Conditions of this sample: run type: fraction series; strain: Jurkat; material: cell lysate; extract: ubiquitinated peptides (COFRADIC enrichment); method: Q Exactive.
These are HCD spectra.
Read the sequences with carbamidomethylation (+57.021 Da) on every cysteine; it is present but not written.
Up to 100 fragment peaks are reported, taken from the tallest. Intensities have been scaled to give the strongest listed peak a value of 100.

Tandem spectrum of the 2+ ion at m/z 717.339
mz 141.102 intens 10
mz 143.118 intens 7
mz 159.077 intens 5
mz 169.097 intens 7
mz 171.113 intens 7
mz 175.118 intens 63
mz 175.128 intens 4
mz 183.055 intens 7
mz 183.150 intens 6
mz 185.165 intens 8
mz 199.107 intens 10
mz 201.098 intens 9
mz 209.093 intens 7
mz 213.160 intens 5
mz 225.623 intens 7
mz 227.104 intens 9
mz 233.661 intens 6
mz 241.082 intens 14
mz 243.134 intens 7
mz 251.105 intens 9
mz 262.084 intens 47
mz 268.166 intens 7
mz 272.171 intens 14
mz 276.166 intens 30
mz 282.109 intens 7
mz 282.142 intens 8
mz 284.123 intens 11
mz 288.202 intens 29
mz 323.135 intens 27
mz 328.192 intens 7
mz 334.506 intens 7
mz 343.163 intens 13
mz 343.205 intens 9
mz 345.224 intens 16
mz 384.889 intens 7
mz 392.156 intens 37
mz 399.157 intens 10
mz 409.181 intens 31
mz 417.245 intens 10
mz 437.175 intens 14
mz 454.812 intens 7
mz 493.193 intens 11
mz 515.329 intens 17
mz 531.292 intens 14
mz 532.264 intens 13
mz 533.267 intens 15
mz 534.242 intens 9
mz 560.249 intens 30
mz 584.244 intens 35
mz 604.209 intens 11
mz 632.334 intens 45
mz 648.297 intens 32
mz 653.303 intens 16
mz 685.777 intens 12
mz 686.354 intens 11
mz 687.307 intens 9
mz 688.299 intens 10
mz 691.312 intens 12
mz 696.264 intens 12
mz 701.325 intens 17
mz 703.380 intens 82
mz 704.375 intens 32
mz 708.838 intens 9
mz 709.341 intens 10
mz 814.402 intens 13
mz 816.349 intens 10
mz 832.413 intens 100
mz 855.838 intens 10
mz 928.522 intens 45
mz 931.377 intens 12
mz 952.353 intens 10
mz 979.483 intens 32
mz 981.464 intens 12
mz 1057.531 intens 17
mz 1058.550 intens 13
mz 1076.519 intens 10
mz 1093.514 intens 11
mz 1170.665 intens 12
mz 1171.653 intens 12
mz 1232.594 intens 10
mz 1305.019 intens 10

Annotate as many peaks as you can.
175.12 -> y1; 288.20 -> y2; 417.25 -> y3; 531.29 -> y4; 632.33 -> y5; 832.41 -> y7; 979.48 -> y8; 1093.51 -> y9; 227.10 -> b2; 814.40 -> y7-H2O; 209.09 -> b2-H2O; 323.14 -> b3-H2O; 437.18 -> b4-H2O; 584.24 -> b5-H2O; 199.11 -> a2

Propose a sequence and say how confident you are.
1) EPNNFEATNELR | 0.99